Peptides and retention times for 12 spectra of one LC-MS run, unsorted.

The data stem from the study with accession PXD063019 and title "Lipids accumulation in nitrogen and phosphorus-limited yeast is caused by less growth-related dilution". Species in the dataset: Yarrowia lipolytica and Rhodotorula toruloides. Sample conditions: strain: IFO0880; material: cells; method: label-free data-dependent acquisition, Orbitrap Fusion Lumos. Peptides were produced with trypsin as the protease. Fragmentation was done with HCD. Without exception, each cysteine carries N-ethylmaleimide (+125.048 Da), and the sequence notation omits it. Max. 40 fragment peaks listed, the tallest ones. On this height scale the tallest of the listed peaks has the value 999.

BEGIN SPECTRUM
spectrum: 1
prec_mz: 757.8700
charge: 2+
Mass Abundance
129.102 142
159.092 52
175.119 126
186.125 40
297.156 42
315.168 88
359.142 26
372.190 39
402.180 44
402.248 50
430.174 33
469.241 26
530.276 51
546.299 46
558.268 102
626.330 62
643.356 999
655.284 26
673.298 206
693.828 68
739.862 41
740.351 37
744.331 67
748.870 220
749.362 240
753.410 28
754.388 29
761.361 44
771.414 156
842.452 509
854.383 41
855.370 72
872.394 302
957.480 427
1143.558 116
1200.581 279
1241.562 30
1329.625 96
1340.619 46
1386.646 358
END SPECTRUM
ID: KGEGWDAQPGSGAVR
ID confidence: 99%
Labelled peaks: imm W (159.092), y1 (175.119), b2 (186.125), b3-H2O (297.156), b3 (315.168), b4 (372.190), y4 (402.248), internal-GEGW (430.174), internal-PGSGAV (469.241), a5 (530.276), y6 (546.299), b5 (558.268), y7-NH3 (626.330), y7 (643.356), b6-H2O (655.284), b6 (673.298), y14^2+ (693.828), b7 (744.331), prec-H2O^2+ (748.870), prec-NH3^2+ (749.362), y8-H2O (753.410), y8-NH3 (754.388), y8 (771.414), y9 (842.452), b8-H2O (854.383), b8-NH3 (855.370), b8 (872.394), y10 (957.480), y11 (1143.558), y12 (1200.581), b13 (1241.562), y13 (1329.625), b14 (1340.619), y14 (1386.646)
Elution time: 28.5 minutes

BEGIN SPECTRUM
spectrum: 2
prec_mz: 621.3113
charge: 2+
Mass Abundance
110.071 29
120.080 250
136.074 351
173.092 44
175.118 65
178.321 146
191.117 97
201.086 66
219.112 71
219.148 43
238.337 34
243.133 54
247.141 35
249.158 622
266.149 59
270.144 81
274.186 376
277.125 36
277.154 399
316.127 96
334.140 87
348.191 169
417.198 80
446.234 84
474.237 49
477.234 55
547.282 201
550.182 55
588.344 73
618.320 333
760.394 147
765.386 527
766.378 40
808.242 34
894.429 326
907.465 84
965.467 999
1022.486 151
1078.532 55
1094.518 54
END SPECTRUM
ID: YLAEFATGDVR
ID confidence: 99%
Labelled peaks: imm F (120.080), imm Y (136.074), internal-AT (173.092), y1 (175.118), internal-FA-CO (191.117), internal-AE (201.086), internal-FA (219.112), a2 (249.158), y2 (274.186), b2 (277.154), b3 (348.191), y4 (446.234), b4 (477.234), y5 (547.282), y6 (618.320), y7 (765.386), y8 (894.429), y9 (965.467)
Elution time: 53.2 minutes

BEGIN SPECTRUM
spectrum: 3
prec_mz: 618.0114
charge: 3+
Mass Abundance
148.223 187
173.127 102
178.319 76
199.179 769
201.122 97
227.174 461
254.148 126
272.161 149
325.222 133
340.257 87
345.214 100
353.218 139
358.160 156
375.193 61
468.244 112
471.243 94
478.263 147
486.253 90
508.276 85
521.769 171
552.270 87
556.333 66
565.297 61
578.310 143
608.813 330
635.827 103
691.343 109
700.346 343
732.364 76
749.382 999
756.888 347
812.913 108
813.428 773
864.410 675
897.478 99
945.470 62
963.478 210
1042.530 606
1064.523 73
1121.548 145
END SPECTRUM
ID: LILLEDLPNVSHYPTK
ID confidence: 99%
Labelled peaks: a2 (199.179), b2 (227.174), b3 (340.257), y3 (345.214), internal-LED (358.160), internal-LLED (471.243), y4 (508.276), y9^2+ (521.769), y10^2+ (578.310), y11^2+ (635.827), y12-H2O^2+ (691.343), y12^2+ (700.346), y6 (732.364), y13^2+ (756.888), y14^2+ (813.428), y8 (945.470), y9 (1042.530)
Elution time: 76.1 minutes

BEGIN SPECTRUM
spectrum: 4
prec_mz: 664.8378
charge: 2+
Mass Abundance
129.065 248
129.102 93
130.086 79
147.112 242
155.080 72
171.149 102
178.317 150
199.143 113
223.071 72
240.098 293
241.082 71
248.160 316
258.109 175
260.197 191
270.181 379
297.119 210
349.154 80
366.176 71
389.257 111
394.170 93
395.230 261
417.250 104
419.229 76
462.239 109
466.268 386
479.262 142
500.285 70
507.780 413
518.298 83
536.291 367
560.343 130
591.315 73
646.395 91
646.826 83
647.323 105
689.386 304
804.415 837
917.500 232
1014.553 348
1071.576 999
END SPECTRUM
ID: EQGPLDENSVLK
ID confidence: 99%
Labelled peaks: y1-H2O (129.102), y1-NH3 (130.086), y1 (147.112), b2-H2O (240.098), b2-NH3 (241.082), b2 (258.109), y2 (260.197), b3-H2O (297.119), b4-H2O (394.170), y9^2+ (507.780), y10^2+ (536.291), y5 (560.343), y11-H2O^2+ (591.315), y6 (689.386), y7 (804.415), y8 (917.500), y9 (1014.553), y10 (1071.576)
Elution time: 47.1 minutes

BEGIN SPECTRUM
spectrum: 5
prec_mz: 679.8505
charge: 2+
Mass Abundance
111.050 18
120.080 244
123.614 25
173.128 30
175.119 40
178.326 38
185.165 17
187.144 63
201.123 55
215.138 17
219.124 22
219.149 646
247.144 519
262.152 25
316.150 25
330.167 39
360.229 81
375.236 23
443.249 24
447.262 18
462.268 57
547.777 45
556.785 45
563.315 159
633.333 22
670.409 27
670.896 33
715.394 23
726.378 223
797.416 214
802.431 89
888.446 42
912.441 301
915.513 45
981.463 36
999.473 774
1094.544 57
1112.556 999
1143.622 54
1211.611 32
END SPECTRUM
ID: FVLSDAYTSLSR
ID confidence: 99%
Labelled peaks: imm F (120.080), internal-LS-CO (173.128), y1 (175.119), internal-LS (201.123), a2 (219.149), b2 (247.144), y2 (262.152), internal-LSD (316.150), b3 (360.229), y3 (375.236), b4 (447.262), y4 (462.268), y10-H2O^2+ (547.777), y10^2+ (556.785), y5 (563.315), y6 (726.378), y7 (797.416), y8 (912.441), y9-H2O (981.463), y9 (999.473), y10-H2O (1094.544), y10 (1112.556)
Elution time: 66.4 minutes

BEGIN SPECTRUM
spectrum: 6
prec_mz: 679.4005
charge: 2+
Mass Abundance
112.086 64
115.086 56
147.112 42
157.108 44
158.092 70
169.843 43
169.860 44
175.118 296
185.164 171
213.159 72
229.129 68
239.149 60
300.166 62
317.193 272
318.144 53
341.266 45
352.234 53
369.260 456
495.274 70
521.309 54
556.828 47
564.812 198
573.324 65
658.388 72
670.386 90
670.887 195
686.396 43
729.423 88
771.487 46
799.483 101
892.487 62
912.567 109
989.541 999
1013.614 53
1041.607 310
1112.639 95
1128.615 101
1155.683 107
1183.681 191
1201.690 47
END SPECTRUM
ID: LVRPYGILEAAR
ID confidence: 99%
Labelled peaks: imm R-NH3 (112.086), y1-H2O (157.108), y1-NH3 (158.092), y1 (175.118), a2 (185.164), b2 (213.159), y2-NH3 (229.129), y3-NH3 (300.166), y3 (317.193), internal-PYG (318.144), a3 (341.266), b3-NH3 (352.234), b3 (369.260), y9^2+ (495.274), b9^2+ (521.309), b10^2+ (556.828), y10-NH3^2+ (564.812), y10^2+ (573.324), prec-NH3^2+ (670.887), b6 (686.396), y7 (729.423), a7 (771.487), b7 (799.483), y8 (892.487), b8 (912.567), y9 (989.541), a9 (1013.614), b9 (1041.607), b10 (1112.639), y10-NH3 (1128.615), a11 (1155.683), b11 (1183.681)
Elution time: 52.7 minutes

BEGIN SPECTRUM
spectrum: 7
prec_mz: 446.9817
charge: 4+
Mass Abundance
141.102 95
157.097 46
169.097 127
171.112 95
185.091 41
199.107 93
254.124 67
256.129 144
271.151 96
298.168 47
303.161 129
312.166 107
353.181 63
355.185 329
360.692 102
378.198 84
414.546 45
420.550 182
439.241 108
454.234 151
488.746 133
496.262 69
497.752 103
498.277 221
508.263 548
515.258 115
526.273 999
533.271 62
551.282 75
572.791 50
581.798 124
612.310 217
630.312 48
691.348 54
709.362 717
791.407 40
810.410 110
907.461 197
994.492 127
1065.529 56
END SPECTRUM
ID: NRPASPPASPTPPHGSSK
ID confidence: 99%
Labelled peaks: internal-PA-CO (141.102), internal-SP-CO (157.097), internal-PA (169.097), internal-PT-CO (171.112), internal-SP (185.091), internal-PT (199.107), b2-NH3 (254.124), internal-PAS (256.129), b2 (271.151), y9^3+ (303.161), b6^2+ (312.166), internal-PASP (353.181), y7^2+ (355.185), b7^2+ (360.692), y4 (378.198), y13^3+ (420.550), b4 (439.241), y9^2+ (454.234), y10-H2O^2+ (488.746), y10^2+ (497.752), a5 (498.277), b5-H2O (508.263), y5 (515.258), b5 (526.273), y11^2+ (533.271), internal-PPASPT (551.282), y12-H2O^2+ (572.791), y12^2+ (581.798), y6 (612.310), y7-H2O (691.348), y7 (709.362), y8 (810.410), y9 (907.461), y10 (994.492), y11 (1065.529)
Elution time: 17.9 minutes

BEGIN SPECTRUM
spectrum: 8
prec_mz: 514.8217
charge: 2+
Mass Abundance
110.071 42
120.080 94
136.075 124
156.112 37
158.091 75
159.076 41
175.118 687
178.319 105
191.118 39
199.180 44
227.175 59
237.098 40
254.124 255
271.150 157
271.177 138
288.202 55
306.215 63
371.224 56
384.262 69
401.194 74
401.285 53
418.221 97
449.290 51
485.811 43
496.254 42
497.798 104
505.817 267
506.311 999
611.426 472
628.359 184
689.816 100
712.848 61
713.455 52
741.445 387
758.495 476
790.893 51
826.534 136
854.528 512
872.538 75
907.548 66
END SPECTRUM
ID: NRFPILLR
ID confidence: 95%
Labelled peaks: imm F (120.080), y1-NH3 (158.091), y1 (175.118), internal-IL-CO (199.180), internal-IL (227.175), b2-NH3 (254.124), b2 (271.150), y2-NH3 (271.177), y2 (288.202), y5^2+ (306.215), b6^2+ (371.224), y3-NH3 (384.262), b3-NH3 (401.194), y3 (401.285), b3 (418.221), y7-NH3^2+ (449.290), prec-H2O^2+ (505.817), prec-NH3^2+ (506.311), y5 (611.426), b5 (628.359), b6 (741.445), y6 (758.495), a7 (826.534), b7 (854.528)
Elution time: 54.8 minutes

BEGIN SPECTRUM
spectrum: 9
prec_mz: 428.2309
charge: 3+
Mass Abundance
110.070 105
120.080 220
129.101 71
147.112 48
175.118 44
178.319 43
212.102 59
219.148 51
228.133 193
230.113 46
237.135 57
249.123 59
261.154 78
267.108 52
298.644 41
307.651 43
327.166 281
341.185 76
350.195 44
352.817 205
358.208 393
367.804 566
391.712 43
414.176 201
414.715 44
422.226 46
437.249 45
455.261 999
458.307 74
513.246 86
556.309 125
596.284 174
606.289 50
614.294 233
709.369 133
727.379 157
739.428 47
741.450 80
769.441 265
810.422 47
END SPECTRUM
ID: FEHVTLTPPNK
ID confidence: 99%
Labelled peaks: imm H (110.070), imm F (120.080), y1-H2O (129.101), y1 (147.112), internal-PN (212.102), y4^2+ (228.133), internal-HV (237.135), a2 (249.123), y2 (261.154), internal-EH (267.108), b5-H2O^2+ (298.644), b5^2+ (307.651), y3-NH3 (341.185), y3 (358.208), b3 (414.176), b7^2+ (414.715), prec-H2O^3+ (422.226), y4-H2O (437.249), y4 (455.261), b4 (513.246), y5 (556.309), b5-H2O (596.284), b5 (614.294), b6-H2O (709.369), b6 (727.379), b7-H2O (810.422)
Elution time: 39.7 minutes

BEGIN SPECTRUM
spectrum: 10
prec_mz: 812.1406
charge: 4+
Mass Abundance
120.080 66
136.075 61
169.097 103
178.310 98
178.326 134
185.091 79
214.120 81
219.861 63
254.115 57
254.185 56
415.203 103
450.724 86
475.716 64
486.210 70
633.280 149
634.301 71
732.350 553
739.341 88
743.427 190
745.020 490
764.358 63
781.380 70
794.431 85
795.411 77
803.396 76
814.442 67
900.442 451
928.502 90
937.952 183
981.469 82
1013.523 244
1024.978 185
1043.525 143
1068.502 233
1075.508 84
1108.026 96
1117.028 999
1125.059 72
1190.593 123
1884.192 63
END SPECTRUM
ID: SHNFFVPAIPSSSPSEFSHFDANPQFVPR
ID confidence: 99%
Labelled peaks: imm F (120.080), internal-PA (169.097), internal-PS (185.091), b7^2+ (415.203), b8^2+ (450.724), b4 (486.210), b5 (633.280), b12-NH3^2+ (634.301), b6 (732.350), y6 (743.427), y20^3+ (745.020), y13^2+ (781.380), b8 (900.442), y8 (928.502), y16^2+ (937.952), y17^2+ (981.469), b9 (1013.523), y18^2+ (1024.978), y9 (1043.525), y19^2+ (1068.502), y20-H2O^2+ (1108.026), y20^2+ (1117.028), y10 (1190.593)
Elution time: 79.5 minutes

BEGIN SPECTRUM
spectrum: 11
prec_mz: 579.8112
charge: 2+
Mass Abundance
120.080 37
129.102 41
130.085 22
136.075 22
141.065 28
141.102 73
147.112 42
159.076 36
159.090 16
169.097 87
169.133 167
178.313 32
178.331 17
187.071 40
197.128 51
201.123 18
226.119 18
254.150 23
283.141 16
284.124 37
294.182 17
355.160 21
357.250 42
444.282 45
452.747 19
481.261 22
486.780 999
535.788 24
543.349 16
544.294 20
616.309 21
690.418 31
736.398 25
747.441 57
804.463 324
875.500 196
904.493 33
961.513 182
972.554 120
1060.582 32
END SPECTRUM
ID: ADPAGGFVSPLK
ID confidence: 99%
Labelled peaks: imm F (120.080), y1-H2O (129.102), y1-NH3 (130.085), internal-PA-CO (141.102), y1 (147.112), a2 (159.076), internal-PA (169.097), b2 (187.071), internal-PAG (226.119), internal-PAGG (283.141), b3 (284.124), b4 (355.160), y3 (357.250), y4 (444.282), y10^2+ (486.780), y5 (543.349), y11^2+ (544.294), y6 (690.418), y7 (747.441), y8 (804.463), y9 (875.500), y10 (972.554)
Elution time: 54.0 minutes

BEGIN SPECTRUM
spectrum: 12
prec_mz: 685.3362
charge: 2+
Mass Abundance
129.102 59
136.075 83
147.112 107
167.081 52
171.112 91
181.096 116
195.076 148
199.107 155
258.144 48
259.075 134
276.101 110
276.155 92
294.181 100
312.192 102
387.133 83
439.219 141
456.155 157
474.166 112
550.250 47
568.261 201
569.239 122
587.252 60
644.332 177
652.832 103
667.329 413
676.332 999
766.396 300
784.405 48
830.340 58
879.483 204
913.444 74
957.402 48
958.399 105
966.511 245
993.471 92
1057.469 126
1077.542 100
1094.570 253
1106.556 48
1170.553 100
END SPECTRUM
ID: QM[Oxidation]QSLVVEYEK
ID confidence: 99%
Labelled peaks: y1-H2O (129.102), imm Y (136.075), y1 (147.112), y2-H2O (258.144), b2-NH3 (259.075), b2 (276.101), y2 (276.155), b3-NH3 (387.133), y3 (439.219), b4-NH3 (474.166), y4-H2O (550.250), y4 (568.261), b5-NH3 (587.252), y5 (667.329), prec-H2O^2+ (676.332), y6 (766.396), b7-H2O (784.405), y7 (879.483), b8-H2O (913.444), y8 (966.511), y9-NH3 (1077.542), y9 (1094.570)
Elution time: 41.2 minutes